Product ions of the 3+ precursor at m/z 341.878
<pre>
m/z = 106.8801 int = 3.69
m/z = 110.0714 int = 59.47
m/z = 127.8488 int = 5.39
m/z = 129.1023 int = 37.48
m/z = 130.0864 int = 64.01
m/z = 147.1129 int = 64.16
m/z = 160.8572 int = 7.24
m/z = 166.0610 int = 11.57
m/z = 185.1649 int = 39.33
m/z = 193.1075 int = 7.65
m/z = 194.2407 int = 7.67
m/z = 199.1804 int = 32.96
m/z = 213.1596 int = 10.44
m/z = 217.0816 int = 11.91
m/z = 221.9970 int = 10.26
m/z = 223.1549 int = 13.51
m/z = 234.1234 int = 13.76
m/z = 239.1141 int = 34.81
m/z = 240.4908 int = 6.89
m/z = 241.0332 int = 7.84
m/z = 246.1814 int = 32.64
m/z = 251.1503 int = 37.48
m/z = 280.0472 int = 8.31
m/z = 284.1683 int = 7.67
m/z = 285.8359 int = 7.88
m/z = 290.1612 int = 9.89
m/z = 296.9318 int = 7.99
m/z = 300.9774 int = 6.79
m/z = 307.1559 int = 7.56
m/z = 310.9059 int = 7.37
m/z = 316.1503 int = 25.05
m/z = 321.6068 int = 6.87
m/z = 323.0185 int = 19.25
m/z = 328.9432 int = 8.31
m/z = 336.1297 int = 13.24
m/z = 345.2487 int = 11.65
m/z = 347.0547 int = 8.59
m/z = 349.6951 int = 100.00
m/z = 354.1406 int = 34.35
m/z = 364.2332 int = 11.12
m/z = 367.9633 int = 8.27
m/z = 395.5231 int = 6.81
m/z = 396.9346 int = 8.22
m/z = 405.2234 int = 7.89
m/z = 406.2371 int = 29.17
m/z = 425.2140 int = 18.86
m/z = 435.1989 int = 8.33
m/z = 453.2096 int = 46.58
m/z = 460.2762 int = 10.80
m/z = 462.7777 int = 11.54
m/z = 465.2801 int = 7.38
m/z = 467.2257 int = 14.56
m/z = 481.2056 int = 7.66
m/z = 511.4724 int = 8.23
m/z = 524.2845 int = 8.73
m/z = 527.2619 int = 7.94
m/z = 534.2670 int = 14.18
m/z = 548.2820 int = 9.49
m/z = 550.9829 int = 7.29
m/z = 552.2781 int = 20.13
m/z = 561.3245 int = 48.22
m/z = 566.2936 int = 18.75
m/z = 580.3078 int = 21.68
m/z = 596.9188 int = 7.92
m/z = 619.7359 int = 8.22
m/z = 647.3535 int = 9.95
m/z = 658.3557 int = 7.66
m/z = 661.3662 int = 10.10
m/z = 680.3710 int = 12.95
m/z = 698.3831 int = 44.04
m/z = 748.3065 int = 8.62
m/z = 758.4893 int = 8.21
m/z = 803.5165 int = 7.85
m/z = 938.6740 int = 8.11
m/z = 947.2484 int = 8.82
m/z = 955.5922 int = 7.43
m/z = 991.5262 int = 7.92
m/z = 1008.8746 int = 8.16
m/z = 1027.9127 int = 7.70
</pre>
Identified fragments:
ion	m/z
y1 +K	147.11
y2 +V	246.18
y3 +V	345.25
y4 +D	460.28
y5 +T	561.32
y6 +H	698.38
y6++	349.70
y7++ +L	406.24
y8++ +L	462.78
b2 +VL	213.16
y1-H2O	129.10
y1-NH3	130.09
y6-H2O	680.37
b6-H2O	661.37
a2	185.16
int TD	217.08
int LH-CO	223.15
int HT	239.11
int LH	251.15
int TDV	316.15
int HTD-H2O	336.13
int HTD	354.14
int LLH	364.23
int HTDV	453.21
int LLHT	465.28
int LHTD	467.23
imm(H)	110.07
Best match: VLLHTDVVK - 0.99
Mods: none; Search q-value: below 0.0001; Source protein: Guanosine nucleotide diphosphate dissociation inhibitor (CHLRE_09g388467v5, A8J146); Protein positions: 89-97; Precursor neutral mass: 1022.612 Da

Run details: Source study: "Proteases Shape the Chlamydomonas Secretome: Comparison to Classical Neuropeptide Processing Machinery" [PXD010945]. The sample under study is from Chlamydomonas reinhardtii. The sample: material: soluble secretome of mating gametes; extract: SDS-PAGE gel slice, tryptic digest. Cleaved with trypsin. The data come from Orbitrap Fusion.